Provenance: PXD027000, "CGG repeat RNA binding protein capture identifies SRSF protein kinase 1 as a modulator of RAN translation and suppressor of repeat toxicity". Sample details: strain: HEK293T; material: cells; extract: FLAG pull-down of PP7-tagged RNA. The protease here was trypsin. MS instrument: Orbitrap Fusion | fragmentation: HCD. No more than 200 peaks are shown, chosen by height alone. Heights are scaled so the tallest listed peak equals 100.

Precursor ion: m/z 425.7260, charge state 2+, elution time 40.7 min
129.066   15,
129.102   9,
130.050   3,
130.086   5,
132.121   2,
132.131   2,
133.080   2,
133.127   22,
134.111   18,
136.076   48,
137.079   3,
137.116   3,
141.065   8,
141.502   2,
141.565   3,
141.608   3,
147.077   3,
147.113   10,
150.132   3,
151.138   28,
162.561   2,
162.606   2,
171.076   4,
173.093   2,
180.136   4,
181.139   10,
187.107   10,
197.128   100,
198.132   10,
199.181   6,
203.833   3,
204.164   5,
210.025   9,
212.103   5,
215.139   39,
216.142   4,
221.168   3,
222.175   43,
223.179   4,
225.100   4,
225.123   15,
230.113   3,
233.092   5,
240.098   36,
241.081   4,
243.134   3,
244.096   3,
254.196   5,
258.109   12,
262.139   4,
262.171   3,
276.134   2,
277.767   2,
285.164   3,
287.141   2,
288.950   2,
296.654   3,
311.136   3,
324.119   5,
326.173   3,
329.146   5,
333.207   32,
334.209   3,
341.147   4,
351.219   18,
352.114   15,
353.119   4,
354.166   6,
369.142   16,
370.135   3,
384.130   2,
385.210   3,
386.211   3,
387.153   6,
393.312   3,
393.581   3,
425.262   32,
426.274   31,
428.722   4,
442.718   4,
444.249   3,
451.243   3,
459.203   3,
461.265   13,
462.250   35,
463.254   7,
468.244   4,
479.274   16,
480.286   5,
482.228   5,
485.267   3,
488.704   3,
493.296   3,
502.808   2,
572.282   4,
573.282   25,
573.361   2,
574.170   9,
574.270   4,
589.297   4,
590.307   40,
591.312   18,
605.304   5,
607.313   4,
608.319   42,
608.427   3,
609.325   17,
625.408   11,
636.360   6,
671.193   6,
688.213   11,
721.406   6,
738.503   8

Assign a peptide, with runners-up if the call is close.
* ELEQEAK(+4) (prob. 0.99)

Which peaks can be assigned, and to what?
y1-H2O = 133.127 | y1-NH3 = 134.111 | y1 = 151.138 | y2-H2O = 204.164 | a2 = 215.139 | a2 M+1 = 216.142 | y2 = 222.175 | y2 M+1 = 223.179 | b2-H2O = 225.123 | b2 = 243.134 | int(QEA-H2O) = 311.136 | int(QEA) = 329.146 | y3-H2O = 333.207 | y3-H2O M+1 = 334.209 | y3 = 351.219 | b3-H2O = 354.166 | int(EQE-H2O) = 369.142 | int(EQE) = 387.153 | y4-H2O = 461.265 | y4-NH3 = 462.250 | y4-NH3 M+1 = 463.254 | y4 = 479.274 | b4-H2O = 482.228 | y5-H2O = 590.307 | y5-H2O M+1 = 591.312 | y5 = 608.319 | y5 M+1 = 609.325 | y6 = 721.406

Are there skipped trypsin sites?
None were missed.

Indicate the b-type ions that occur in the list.
b2.

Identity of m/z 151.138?
m/z 151.138 = y1; the last residue (K), charge 1+.

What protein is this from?
Microfibrillar-associated protein 1 (MFAP1, P55081), residues 224 to 230; the same sequence is also encoded elsewhere (other genes: 2).